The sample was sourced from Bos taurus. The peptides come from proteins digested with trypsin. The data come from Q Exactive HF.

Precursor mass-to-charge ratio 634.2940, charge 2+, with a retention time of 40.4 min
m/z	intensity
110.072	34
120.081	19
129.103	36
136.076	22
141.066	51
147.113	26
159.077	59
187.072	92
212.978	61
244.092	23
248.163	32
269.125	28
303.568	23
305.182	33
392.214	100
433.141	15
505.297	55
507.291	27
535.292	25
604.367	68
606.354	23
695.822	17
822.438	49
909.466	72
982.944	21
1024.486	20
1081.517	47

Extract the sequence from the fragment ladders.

Taking the precursor at m/z 634.2940 with its charge of 2+, we get a neutral mass of 1266.573 Da.

We read the y series from the C-terminus, starting from water plus a proton (19.018):
y1 147.113: +128.095 = K
y2 248.163: +101.050 = T
y3 305.182: +57.019 = G
y4 392.214: +87.032 = S
y5 505.297: +113.083 = L/I
y6 604.367: +99.070 = V
y ion 822.438: +218.071 = perhaps A + M(+15.99), or M + S (order unknown)
y ion 909.466: +87.028 = S
y ion 1024.486: +115.020 = D
y ion 1081.517: +57.031 = G
MH+ - last y ion: 186.06 = perhaps W, or A + D, or E + G (order unknown)

The b series is read from the N-terminus and starts from a proton (1.007):
b ion 187.072: +186.065 = perhaps W, or A + D, or E + G (order unknown)
b ion 244.092: +57.020 = G

Sequence with mass gaps: {186.065}GDS{218.071}VLSGTK. Each L may be isoleucine.

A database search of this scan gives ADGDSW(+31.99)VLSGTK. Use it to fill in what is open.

Gap 186.065 -> AD (186.064)
Gap 218.071 -> W(+31.99) (218.069)
Total: 1266.573 Da calculated, 1266.573 Da from the precursor.

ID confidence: probable
Fragment ions:
y4 392.214
b2 187.072
y8 909.466
y6 604.367
a2 159.077
y5 505.297
y7 822.438
y10 1081.517
y1-H2O 129.103
y3 305.182
y2 248.163
y1 147.113
b3 244.092
y9 1024.486